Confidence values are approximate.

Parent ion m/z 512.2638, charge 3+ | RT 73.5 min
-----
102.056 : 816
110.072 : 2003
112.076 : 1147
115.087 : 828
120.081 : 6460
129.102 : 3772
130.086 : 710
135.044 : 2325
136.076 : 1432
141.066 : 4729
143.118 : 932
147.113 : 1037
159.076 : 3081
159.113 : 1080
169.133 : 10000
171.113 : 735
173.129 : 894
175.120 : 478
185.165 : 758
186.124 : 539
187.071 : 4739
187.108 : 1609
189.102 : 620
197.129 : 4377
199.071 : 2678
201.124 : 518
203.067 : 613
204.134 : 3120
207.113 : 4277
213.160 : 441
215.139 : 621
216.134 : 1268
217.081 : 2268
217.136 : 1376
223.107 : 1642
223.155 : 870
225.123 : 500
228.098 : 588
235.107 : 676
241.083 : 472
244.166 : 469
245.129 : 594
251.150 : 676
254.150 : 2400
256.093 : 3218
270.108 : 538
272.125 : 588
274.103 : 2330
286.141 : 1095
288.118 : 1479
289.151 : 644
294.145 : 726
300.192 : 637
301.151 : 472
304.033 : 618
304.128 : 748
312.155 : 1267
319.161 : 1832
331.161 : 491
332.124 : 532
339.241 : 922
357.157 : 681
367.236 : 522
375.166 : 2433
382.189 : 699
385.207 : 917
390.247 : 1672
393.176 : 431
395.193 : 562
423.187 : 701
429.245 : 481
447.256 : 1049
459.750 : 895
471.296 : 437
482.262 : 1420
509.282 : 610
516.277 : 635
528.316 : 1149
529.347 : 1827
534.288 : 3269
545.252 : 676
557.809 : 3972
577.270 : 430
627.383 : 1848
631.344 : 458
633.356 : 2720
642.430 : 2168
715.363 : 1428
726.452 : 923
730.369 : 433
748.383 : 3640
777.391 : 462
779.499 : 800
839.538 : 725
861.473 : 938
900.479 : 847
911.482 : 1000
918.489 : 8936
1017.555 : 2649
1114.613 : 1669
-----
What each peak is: {"y1+ +K": 147.113, "y2+ +G": 204.134, "y3+ +D": 319.161, "y4+ +K": 447.256, "y5+ +S": 534.288, "y6+ +V": 633.356, "y7+ +D": 748.383, "y8+ +L": 861.473, "y9+ +G": 918.489, "y9++": 459.750, "y10+ +V": 1017.555, "y10++": 509.282, "y11+ +P": 1114.613, "y11++": 557.809, "y12++ +F": 631.344, "b2+ +AD": 187.071, "b3+ +S": 274.103, "y1-H2O+": 129.102, "y1-NH3+": 130.086, "y2-H2O+": 186.124, "y2-NH3+": 187.108, "y3-H2O+": 301.151, "y4-H2O+": 429.245, "y5-H2O+": 516.277, "y7-H2O+": 730.369, "y9-H2O+": 900.479, "b3-H2O+": 256.093, "a2+": 159.076, "int PVG": 254.150, "int GLD": 286.141, "int SKD": 331.161, "int PVGL": 367.236, "int VGLD": 385.207, "int PVGLD": 482.262, "immonium F": 120.081}
Match: ADSFPVGLDVSKDGK
Estimated confidence: confident
Theoretical neutral mass: 1533.7675 Da
Error: +1.4 ppm
Explained intensity: 47%
Backbone bonds with an ion: 13 of 14

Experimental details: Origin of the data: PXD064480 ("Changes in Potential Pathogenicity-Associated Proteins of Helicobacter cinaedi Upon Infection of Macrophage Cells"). Sample: Helicobacter cinaedi CCUG 18818 = ATCC BAA-847. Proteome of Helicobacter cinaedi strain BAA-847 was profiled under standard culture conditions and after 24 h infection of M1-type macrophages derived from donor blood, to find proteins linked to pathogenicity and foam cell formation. Sample details: strain: ATCC BAA-847. Protease used: trypsin. Instrument | Q Exactive HF.